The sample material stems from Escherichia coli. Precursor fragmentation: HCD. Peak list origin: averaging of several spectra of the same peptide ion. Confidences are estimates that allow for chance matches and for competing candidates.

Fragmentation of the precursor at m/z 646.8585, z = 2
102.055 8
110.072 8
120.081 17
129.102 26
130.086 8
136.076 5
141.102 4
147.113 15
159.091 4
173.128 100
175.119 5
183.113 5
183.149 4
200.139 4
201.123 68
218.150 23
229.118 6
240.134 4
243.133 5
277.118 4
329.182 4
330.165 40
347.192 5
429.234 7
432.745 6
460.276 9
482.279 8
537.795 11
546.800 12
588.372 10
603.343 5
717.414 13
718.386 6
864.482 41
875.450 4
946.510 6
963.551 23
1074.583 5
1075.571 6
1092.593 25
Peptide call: SLEVFEKLEAK
Assignment confidence: 0.99
Other contenders: none close
Mods: none
Explained intensity: 91%
Bond coverage: 10 of 10
Species: Escherichia coli
Order taken from the database: none
What each peak is: 173.128 -> a2 | 201.123 -> b2 | 864.482 -> y7 | 330.165 -> b3 | 129.102 -> y1-H2O | 1092.593 -> y9 | 963.551 -> y8 | 218.150 -> y2 | 120.081 -> immonium F | 147.113 -> y1 | 717.414 -> y6 | 546.800 -> y9++ | 537.795 -> y9-H2O++ | 588.372 -> y5 | 460.276 -> y4 | 130.086 -> y1-NH3 | 482.279 -> y8++ | 102.055 -> immonium E | 429.234 -> b4 | 1075.571 -> b9 | 432.745 -> y7++ | 229.118 -> int EV | 243.133 -> int LE | 347.192 -> y3 | 603.343 -> y10++ | 1074.583 -> y9-H2O | 183.113 -> b2-H2O | 329.182 -> y3-H2O | 277.118 -> int FE | 200.139 -> y2-H2O